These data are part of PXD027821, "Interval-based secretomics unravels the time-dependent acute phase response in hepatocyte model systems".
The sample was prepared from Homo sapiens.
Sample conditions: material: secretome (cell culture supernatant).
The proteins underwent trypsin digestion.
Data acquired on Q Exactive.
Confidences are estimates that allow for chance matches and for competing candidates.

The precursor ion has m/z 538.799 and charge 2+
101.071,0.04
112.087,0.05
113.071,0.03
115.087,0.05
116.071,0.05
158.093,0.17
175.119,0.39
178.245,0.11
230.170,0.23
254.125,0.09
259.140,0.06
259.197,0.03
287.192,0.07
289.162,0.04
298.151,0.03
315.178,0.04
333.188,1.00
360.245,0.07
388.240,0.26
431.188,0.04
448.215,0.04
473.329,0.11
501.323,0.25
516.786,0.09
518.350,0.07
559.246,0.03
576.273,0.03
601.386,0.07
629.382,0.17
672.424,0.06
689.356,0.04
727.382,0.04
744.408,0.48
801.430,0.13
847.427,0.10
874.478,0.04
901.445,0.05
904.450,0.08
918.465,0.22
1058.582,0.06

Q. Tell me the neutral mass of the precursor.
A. In daltons, 1075.583, from (m/z − 1.00728) × 2.

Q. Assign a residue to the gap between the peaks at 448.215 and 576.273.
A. Spacing 128.058 -> glutamine (Q), residue mass 128.059.

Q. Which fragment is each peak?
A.
175.119	y1
333.188	y3
448.215	y4
576.273	y5
689.356	y6
287.192	b1
388.240	b2
501.323	b3
629.382	b4
744.408	b5
801.430	b6
158.093	y1-17
259.140	y2-17
315.178	y3-18
431.188	y4-17
559.246	y5-17
727.382	b5-17
259.197	a1
360.245	a2
473.329	a3
601.386	a4
101.071	immonium Q
112.087	immonium R-17
230.170	intact tag

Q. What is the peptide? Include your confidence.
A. (+229.16)-GTLQDGTR 99%

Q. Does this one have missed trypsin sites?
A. Zero missed sites.

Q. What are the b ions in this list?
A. b1, b2, b3, b4, b5 and b6.

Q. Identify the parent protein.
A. All-trans-retinol dehydrogenase [NAD(+)] ADH1B (ADH1B, P00325), residues 122 to 129 (not unique: other genes encoding it, 1).

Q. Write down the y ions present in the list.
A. y1, y3, y4, y5 and y6.